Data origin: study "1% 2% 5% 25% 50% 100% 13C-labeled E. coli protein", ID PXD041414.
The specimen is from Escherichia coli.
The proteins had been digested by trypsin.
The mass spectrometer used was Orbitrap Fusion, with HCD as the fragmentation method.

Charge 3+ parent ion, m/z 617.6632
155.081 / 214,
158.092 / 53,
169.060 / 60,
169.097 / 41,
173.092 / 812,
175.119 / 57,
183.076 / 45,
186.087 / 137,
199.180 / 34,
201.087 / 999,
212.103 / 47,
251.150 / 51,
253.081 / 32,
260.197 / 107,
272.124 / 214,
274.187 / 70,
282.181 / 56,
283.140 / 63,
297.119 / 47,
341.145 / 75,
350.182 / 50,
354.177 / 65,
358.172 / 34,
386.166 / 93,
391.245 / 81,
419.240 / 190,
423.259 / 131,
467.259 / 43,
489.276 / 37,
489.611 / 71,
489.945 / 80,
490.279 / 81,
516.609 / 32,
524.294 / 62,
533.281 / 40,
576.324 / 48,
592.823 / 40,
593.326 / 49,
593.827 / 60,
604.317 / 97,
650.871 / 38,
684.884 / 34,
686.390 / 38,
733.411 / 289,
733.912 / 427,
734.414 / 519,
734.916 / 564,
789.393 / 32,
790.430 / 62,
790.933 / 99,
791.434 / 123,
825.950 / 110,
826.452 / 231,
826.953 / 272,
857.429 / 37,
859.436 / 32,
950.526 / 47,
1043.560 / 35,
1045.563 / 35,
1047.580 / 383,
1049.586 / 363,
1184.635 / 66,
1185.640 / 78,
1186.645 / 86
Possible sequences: {"AEANPALHPGQSAAIYLK": "firm, 99%"}
Mods: none
Formula: C83H131N23O25
Theoretical neutral mass: 1849.9686 Da
Precursor mass error: -0.5 ppm
Matched intensity: 76%
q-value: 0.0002
From protein: Phenylalanine--tRNA ligase beta subunit (pheT, Q8XE32)
Precursor neutral mass: 1849.968 Da
Residues the ladder does not order: A1-E2, A6-L7, G10-I15, L17-K18
Fragment assignments:
155.081 / 214 internal PG,
158.092 / 53 internal AN-CO,
169.060 / 60 ?,
169.097 / 41 internal PA,
173.092 / 812 a2,
175.119 / 57 ?,
183.076 / 45 b2-H2O,
186.087 / 137 internal AN,
199.180 / 34 ?,
201.087 / 999 b2,
212.103 / 47 internal NP,
251.150 / 51 internal LH,
253.081 / 32 ?,
260.197 / 107 y2,
272.124 / 214 b3,
274.187 / 70 ?,
282.181 / 56 internal PAL,
283.140 / 63 internal ANP,
297.119 / 47 ?,
341.145 / 75 ?,
350.182 / 50 ?,
354.177 / 65 internal ANPA,
358.172 / 34 a4,
386.166 / 93 b4,
391.245 / 81 ?,
419.240 / 190 internal PALH,
423.259 / 131 y3,
467.259 / 43 y9-NH3++,
489.276 / 37 ?,
489.611 / 71 ?,
489.945 / 80 ?,
490.279 / 81 ?,
516.609 / 32 ?,
524.294 / 62 y10++,
533.281 / 40 ?,
576.324 / 48 ?,
592.823 / 40 y11++,
593.326 / 49 y11++ isotope,
593.827 / 60 y11++ 2nd isotope,
604.317 / 97 ?,
650.871 / 38 ?,
684.884 / 34 y13++,
686.390 / 38 ?,
733.411 / 289 y14++,
733.912 / 427 y14++ isotope,
734.414 / 519 y14++ 2nd isotope,
734.916 / 564 y14++ 3rd isotope,
789.393 / 32 ?,
790.430 / 62 y15++,
790.933 / 99 y15++ isotope,
791.434 / 123 y15++ 2nd isotope,
825.950 / 110 y16++,
826.452 / 231 ?,
826.953 / 272 ?,
857.429 / 37 ?,
859.436 / 32 ?,
950.526 / 47 y9,
1043.560 / 35 ?,
1045.563 / 35 ?,
1047.580 / 383 y10,
1049.586 / 363 ?,
1184.635 / 66 y11,
1185.640 / 78 y11 isotope,
1186.645 / 86 y11 2nd isotope